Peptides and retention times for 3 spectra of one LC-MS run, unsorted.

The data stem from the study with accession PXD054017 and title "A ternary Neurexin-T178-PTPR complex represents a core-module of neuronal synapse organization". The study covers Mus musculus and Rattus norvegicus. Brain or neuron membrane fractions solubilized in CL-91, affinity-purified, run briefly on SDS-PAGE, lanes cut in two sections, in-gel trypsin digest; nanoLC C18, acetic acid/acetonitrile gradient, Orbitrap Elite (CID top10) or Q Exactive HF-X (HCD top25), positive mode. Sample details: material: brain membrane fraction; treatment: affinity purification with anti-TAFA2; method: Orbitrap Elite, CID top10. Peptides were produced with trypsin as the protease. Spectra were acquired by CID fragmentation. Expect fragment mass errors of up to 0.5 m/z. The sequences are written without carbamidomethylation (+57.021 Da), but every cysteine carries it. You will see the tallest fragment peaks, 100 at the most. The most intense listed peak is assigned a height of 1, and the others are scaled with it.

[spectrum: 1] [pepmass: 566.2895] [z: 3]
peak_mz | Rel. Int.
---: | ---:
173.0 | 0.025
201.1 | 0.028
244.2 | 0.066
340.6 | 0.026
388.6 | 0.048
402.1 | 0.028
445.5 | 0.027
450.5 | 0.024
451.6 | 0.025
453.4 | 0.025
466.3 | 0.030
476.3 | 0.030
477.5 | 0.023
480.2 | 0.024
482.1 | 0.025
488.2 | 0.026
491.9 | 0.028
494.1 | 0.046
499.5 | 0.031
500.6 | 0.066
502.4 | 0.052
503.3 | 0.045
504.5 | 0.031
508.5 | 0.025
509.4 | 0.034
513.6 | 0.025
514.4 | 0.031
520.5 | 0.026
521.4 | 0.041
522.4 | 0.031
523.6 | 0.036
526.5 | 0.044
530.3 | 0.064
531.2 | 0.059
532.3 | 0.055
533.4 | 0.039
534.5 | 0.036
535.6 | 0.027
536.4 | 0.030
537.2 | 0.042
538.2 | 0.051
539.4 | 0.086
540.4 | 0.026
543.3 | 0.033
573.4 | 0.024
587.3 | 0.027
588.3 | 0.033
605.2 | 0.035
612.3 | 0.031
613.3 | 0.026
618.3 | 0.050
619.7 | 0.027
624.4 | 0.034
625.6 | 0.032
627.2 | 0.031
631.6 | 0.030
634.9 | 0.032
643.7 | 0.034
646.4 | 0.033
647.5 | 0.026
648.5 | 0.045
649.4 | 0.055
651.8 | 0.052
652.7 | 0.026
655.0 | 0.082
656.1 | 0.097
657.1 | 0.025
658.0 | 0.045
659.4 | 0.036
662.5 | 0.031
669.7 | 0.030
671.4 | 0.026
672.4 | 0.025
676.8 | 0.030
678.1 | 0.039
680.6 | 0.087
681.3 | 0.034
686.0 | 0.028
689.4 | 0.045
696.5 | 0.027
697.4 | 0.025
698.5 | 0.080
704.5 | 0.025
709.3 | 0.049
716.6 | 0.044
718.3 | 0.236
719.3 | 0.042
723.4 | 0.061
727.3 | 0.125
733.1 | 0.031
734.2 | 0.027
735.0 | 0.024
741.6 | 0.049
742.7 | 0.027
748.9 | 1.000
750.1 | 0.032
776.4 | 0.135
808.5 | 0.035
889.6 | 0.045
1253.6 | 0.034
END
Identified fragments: 244.2 (y2+ +PK); 488.2 (y4+ +ED); 655.0 (y11++); 698.5 (y12++ +S); 748.9 (y13++ +T); 201.1 (b2+ +TV); 727.3 (b13++); 776.4 (b14++ +P); 718.3 (b13-H2O++)
Best match: TVTSTM(ox)LGVFREDPK, probability 0.99
Recorded at 44.6 min

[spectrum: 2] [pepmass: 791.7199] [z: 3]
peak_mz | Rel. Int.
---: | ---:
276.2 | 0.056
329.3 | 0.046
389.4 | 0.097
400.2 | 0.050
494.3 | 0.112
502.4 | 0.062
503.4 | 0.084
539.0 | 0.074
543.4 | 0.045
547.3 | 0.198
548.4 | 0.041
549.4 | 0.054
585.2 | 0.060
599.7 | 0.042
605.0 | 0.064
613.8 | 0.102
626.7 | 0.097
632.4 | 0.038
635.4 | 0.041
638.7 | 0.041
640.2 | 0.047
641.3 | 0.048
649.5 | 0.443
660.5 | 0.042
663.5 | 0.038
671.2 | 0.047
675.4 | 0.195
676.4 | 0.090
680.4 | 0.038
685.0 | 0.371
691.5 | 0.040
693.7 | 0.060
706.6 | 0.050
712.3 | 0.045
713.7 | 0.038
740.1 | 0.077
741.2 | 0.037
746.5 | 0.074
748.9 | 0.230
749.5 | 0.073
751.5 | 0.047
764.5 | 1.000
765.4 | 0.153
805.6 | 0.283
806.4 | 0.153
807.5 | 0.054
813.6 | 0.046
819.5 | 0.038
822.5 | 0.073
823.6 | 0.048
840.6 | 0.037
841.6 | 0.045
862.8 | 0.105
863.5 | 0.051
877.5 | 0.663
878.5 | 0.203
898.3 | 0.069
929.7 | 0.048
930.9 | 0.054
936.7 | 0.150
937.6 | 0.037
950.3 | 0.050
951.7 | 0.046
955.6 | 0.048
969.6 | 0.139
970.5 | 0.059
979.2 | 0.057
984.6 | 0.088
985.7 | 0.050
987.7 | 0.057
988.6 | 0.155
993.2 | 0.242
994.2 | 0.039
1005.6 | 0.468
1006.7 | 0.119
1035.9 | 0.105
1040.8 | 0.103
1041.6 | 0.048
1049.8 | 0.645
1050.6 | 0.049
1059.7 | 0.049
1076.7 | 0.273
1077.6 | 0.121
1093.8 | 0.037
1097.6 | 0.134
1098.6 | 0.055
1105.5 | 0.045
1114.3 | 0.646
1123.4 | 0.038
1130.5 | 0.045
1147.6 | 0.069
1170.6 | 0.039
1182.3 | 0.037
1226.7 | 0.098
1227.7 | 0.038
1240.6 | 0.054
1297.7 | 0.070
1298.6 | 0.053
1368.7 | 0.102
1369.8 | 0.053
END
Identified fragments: 276.2 (y2+ +EK); 389.4 (y3+ +L); 502.4 (y4+ +L); 764.5 (y6+ +DM(ox)); 877.5 (y7+ +L); 1005.6 (y8+ +Q); 503.4 (y8++); 1076.7 (y9+ +A); 1147.6 (y10+ +A); 329.3 (b3+ +KAE); 400.2 (b4+ +A); 547.3 (b5+ +F); 675.4 (b6+ +Q); 969.6 (b8+ +MY); 1097.6 (b9+ +Q); 1226.7 (b10+ +E); 613.8 (b10++); 1297.7 (b11+ +A); 1368.7 (b12+ +A); 685.0 (b12++); 748.9 (b13++ +Q); 805.6 (b14++ +L); 862.8 (b15++ +D); 936.7 (b16++ +M(ox)); 993.2 (b17++ +L); 1049.8 (b18++ +L); 1114.3 (b19++ +E); 632.4 (y5-NH3+); 988.6 (y8-NH3+); 1040.8 (b18-H2O++); 649.5 (y5+ or b11++); 548.4 (b5+ isotope); 676.4 (b6+ isotope); 765.4 (y6+ isotope); 878.5 (y7+ isotope); 970.5 (b8+ isotope); 1006.7 (y8+ isotope); 1077.6 (y9+ isotope); 1098.6 (b9+ isotope); 1227.7 (b10+ isotope); 1298.6 (b11+ isotope); 1369.8 (b12+ isotope)
Best match: KAEAFQMYQEAAQLDM(ox)LLEK, probability 0.99
Recorded at 72.3 min

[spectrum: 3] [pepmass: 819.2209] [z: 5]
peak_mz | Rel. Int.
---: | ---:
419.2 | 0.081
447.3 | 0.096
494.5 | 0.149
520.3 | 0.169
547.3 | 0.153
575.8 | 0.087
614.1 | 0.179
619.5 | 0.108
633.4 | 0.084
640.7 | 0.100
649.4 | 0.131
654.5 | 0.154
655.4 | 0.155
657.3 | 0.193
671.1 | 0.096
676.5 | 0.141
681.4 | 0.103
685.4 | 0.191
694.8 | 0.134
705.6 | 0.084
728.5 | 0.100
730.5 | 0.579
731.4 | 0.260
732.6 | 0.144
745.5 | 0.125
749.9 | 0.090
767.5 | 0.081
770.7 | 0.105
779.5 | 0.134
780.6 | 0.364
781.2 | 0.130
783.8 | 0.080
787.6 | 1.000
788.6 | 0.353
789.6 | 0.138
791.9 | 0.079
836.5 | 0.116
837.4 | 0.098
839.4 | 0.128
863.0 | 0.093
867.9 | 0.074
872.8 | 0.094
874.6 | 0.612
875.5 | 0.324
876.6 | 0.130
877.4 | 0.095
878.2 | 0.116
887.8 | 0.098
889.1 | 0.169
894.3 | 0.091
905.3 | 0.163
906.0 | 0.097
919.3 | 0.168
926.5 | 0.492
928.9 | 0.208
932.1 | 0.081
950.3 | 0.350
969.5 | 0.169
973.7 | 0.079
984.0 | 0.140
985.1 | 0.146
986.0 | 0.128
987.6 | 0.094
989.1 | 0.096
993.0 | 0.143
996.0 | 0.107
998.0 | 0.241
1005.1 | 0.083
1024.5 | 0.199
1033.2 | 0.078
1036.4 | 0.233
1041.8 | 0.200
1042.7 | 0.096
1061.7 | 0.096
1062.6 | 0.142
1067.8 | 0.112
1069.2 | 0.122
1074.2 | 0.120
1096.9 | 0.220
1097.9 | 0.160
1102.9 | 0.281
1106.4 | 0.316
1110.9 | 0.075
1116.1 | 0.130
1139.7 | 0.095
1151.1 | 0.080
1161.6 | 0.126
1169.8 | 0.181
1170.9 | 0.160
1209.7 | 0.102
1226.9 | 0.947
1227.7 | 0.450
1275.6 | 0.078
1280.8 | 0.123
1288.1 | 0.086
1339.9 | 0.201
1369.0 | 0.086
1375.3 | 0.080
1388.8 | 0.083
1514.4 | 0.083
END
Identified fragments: 419.2 (y4+); 520.3 (y5+ +T); 633.4 (y6+ +L); 730.5 (y7+ +P); 787.6 (y8+ +G); 874.6 (y9+ +S); 987.6 (y10+ +I); 494.5 (y10++); 1062.6 (y20++); 969.5 (b8+); 614.1 (b10++ +QE); 649.4 (b11++ +A); 863.0 (b15++); 985.1 (b17++ +ML); 1041.8 (b18++ +L); 1106.4 (b19++ +E); 780.6 (b20+++ +K); 1226.9 (b21++ +L); 1275.6 (b22++ +P); 1388.8 (b24++ +QV); 926.5 (b24+++); 950.3 (b25+++ +A); 731.4 (y7+ isotope); 788.6 (y8+ isotope); 875.5 (y9+ isotope)
Best match: KAEAFQMYQEAAQLDMLLEKLPQVAEEISGPLTSANK, probability 0.99
Recorded at 74.9 min